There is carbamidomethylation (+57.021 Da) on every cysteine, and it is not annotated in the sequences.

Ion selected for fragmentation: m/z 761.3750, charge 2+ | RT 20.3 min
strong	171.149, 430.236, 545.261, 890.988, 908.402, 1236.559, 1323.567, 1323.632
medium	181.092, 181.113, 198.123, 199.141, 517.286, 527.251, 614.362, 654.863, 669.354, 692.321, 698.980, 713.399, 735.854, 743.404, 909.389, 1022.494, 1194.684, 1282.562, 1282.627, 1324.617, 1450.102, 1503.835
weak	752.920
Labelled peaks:
y13: 1323.632
y12: 1236.559
a2: 171.149
y4: 430.236
y5: 545.261
y8: 908.402
b2: 199.141
y5-H2O: 527.251
b7: 614.362
y6: 692.321
b8: 743.404
Possible peptides:
1. VVSGGTLESFDPEGK [0.99]
Mods: none | Molecular formula: C66H104N16O25 | Calculated monoisotopic mass: 1520.7359 Da | Cleavages seen: 7 of 14 | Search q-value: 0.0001 | Neutral mass: 1520.735 Da

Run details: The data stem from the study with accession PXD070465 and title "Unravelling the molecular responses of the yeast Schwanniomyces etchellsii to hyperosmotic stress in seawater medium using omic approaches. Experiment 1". Conditions of this sample: organism: Schwanniomyces etchellsii; strain: CECT 11406; material: yeast cells. Protease for the digest: trypsin. Instrument used: TripleTOF 6600+.